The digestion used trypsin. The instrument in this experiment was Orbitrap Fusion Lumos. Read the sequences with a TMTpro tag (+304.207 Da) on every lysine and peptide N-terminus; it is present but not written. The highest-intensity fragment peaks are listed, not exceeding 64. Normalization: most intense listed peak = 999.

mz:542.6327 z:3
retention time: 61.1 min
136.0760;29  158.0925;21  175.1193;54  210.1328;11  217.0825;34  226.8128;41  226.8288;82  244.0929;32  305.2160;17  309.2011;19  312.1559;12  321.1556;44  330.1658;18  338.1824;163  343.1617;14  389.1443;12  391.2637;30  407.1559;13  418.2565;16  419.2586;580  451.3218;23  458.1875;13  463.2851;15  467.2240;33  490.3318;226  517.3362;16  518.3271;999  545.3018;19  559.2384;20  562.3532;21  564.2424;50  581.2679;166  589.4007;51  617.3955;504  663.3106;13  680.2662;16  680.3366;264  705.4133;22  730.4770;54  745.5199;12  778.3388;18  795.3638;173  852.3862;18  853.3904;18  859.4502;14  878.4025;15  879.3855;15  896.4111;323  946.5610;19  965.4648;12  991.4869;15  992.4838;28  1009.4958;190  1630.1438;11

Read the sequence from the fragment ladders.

From precursor m/z 542.6327 and charge 3+, the neutral mass comes to 1624.876 Da.

From a start of water plus a proton (19.018), the y ions read from the C-terminal end:
y1 175.1193: +156.1015 = R
y2 338.1824: +163.0631 = Y
y3 467.2240: +129.0416 = E
y4 581.2679: +114.0439 = N
y5 680.3366: +99.0687 = V
y6 795.3638: +115.0272 = D
y7 896.4111: +101.0473 = T
y8 1009.4958: +113.0847 = L/I
Taking the last y ion from MH+ leaves 616.39 = a gap that this step does not resolve

b ions, from the N-terminus, starting at a proton (1.007):
b1 419.2586: +418.2513 = N with the terminal +304.21
b2 518.3271: +99.0685 = V
b3 617.3955: +99.0684 = V
b4 730.4770: +113.0815 = L/I
b6 946.5610: +216.0840 = a gap that fits C + L/I, or D + T, or E + S (order open)

Record: peptide NVVITDVNEYR, matched; mass 1624.875 Da, calculated. The steps do not tell L from I, so the letters chosen there are not shown by the ladders.

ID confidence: secure
Assignments:
Y immonium 136.08
y1-NH3 158.09
y1 175.12
int. TD 217.08
int. NE 244.09
intact tag 305.22
int. ITD-H2O 312.16
y2-NH3 321.16
int. ITD 330.17
y2 338.18
int. VNE 343.16
int. NEY-H2O 389.14
a1 391.26
int. NEY 407.16
b1 419.26
int. DVNE 458.19
y3 467.22
a2 490.33
b2 518.33
y4-NH3 564.24
y4 581.27
a3 589.40
b3 617.40
y5-NH3 663.31
y5 680.34
b4 730.48
y6-NH3 778.34
y6 795.36
y7-H2O 878.40
y7-NH3 879.39
y7 896.41
b6 946.56
y8-H2O 991.49
y8 1009.50